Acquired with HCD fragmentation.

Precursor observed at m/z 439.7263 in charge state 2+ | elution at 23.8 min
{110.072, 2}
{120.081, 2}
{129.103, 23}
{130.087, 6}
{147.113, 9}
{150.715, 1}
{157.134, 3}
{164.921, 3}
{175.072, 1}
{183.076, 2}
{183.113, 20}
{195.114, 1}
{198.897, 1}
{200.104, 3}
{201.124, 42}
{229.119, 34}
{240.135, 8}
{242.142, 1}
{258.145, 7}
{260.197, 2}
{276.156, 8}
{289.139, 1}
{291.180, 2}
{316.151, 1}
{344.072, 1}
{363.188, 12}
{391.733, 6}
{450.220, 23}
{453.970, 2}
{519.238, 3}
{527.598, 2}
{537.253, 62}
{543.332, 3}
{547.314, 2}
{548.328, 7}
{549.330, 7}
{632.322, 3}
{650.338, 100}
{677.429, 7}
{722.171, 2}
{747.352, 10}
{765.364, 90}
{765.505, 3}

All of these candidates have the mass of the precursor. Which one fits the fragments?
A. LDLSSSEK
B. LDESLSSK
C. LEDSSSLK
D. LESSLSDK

The answer is A. Count of matched b and y ions: 8 for A, 4 for B, 3 for C and 2 for D.

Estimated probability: 99%
Peak identities: 129.103 [y1-H2O], 130.087 [y1-NH3], 147.113 [y1], 175.072 [SS internal], 201.124 [a2], 229.119 [b2], 258.145 [y2-H2O], 276.156 [y2], 316.151 [DLS internal], 363.188 [y3], 450.220 [y4], 519.238 [y5-H2O], 537.253 [y5], 632.322 [y6-H2O], 650.338 [y6], 747.352 [y7-H2O], 765.364 [y7]